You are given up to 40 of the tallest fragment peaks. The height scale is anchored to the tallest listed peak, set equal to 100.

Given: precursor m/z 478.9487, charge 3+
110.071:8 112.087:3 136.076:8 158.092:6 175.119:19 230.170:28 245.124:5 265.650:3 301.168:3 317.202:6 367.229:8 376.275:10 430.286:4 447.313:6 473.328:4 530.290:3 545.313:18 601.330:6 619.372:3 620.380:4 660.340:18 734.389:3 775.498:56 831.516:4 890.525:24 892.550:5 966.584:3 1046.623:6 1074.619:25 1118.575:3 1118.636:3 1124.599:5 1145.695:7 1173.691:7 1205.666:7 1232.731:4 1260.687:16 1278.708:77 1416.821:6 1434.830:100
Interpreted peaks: y1 +R (175.119), y5 (775.498), y6 +D (890.525), y8 +LD (1118.636), b1 +[TMT6plex]-S (317.202), b2 +L (430.286), b3 +D (545.313), b4 +D (660.340), b6 +GK[TMT6plex] (1074.619), b7 +V (1173.691), y1-NH3 (158.092), y2-NH3 (245.124), a6 (1046.623), a7 (1145.695), prec (1434.830), Imm-R-NH3 (112.087), whole tag (230.170)
Peptide call: [TMT6plex]-SLDDGK[TMT6plex]VSR
Chance of being right: 99%
Modifications: a TMT 6/10/11-plex tag on the N-terminus and a TMT 6/10/11-plex tag on K6 | Elemental formula: C55[13C]8H109N15[15N]2O20 | Calculated mass: 1433.8244 Da | Explained intensity: 63% | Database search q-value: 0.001 | Precursor neutral mass: 1433.824 Da | Stretches of unproven order: G5-K6

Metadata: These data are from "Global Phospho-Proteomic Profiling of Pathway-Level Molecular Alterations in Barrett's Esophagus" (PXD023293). organism=Homo sapiens. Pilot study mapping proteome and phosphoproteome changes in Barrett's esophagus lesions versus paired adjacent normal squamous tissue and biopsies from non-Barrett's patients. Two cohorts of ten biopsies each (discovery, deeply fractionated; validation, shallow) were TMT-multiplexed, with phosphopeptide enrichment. Conditions of this sample: material: esophageal biopsy; multiplexed: Barrett's esophagus, paired adjacent normal and non-Barrett's control biopsies. The protease here was trypsin. Mass spectrometer: Q Exactive HF-X. Peaks come from MaxQuant's processed lists, in which most multiply charged fragments are given as 1+.